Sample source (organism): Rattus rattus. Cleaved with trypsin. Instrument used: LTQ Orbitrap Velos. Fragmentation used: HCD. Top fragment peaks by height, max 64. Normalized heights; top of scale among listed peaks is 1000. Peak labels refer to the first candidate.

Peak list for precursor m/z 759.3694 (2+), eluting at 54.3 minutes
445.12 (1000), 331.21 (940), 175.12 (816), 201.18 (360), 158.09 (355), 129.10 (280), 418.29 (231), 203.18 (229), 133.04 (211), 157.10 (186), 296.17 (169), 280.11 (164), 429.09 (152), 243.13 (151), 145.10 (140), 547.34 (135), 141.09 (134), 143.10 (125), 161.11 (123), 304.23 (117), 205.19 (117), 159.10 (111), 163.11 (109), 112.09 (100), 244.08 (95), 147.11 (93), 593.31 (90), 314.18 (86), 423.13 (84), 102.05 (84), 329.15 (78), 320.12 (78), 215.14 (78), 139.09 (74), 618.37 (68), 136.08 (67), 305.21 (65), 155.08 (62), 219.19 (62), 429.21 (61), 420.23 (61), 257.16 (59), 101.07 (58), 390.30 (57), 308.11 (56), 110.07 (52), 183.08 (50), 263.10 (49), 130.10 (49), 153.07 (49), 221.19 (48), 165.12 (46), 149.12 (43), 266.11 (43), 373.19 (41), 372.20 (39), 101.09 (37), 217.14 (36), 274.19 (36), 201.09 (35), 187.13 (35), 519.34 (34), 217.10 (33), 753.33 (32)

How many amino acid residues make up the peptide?
It contains 10 residues.

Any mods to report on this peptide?
Yes. Present: an iTRAQ 8-plex tag on the N-terminus, oxidation on M4 and carbamidomethylation on C5.

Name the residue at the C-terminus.
That is arginine (R).

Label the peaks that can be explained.
102.05 imm(E) | 112.09 imm(R-NH3) | 133.04 imm(C(cam)) | 158.09 y1-NH3 | 175.12 y1 | 257.16 y2-NH3 | 274.19 y2 | 305.21 cleaved tag | 314.18 y3-NH3 | 320.12 internal-FDG | 331.21 y3 | 390.30 a1 | 418.29 b1 | 423.13 internal-C[Carbamidomethyl]FD | 429.21 y4-NH3 | 519.34 a2 | 547.34 b2 | 593.31 y5 | 618.37 b3 | 753.33 y6

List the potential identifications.
[iTRAQ8plex]-LEAM[Oxidation]C[Carbamidomethyl]FDGVR
Certainty: 99%
Alternative assignments: none close

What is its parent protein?
Eukaryotic translation initiation factor 1A (Eif1a, Q6VV72, Rattus norvegicus), residues 47 to 56.

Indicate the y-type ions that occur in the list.
y1, y2, y3, y5 and y6.